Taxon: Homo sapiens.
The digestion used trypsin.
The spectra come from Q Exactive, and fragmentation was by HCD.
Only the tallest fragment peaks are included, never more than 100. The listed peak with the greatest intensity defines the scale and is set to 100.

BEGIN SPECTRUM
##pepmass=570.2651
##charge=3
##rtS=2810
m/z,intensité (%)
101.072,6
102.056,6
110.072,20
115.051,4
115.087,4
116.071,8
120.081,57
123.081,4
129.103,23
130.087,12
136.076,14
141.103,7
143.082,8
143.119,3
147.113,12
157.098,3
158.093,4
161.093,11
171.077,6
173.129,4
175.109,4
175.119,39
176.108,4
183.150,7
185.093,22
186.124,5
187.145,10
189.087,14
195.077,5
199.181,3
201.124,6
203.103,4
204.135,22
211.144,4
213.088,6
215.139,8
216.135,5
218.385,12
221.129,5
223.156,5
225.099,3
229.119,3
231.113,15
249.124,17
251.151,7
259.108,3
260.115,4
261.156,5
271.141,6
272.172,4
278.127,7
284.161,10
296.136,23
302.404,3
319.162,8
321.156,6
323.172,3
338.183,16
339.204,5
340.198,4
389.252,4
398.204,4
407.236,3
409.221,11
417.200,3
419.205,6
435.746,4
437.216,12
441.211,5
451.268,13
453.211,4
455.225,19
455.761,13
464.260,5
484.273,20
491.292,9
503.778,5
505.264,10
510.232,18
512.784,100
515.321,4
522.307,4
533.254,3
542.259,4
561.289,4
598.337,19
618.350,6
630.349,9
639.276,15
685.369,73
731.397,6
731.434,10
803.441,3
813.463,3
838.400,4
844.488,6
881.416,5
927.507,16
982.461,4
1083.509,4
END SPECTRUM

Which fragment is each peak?
175.119: y1, 453.211: y3, 510.232: y4, 639.276: y5, 881.416: y6, 441.211: y6(2+), 982.461: y7, 1083.509: y8, 542.259: y8(2+), 158.093: y1-17, 533.254: y8-18(2+), 259.108: b2-18, 102.056: a1, 249.124: a2, 120.081: imm F, 136.076: imm Y

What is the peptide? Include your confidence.
1. EFFTTTTK(+114.04)EGYDR, high
2. EFFTTTTK(+114.04)EGDYR, very low
The order of two neighbouring residues is in doubt.

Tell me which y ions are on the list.
y1, y3, y4, y5, y6, y7 and y8.

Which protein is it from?
Coiled-coil domain-containing protein 90B, mitochondrial (CCDC90B, Q9GZT6), residues 34 to 46.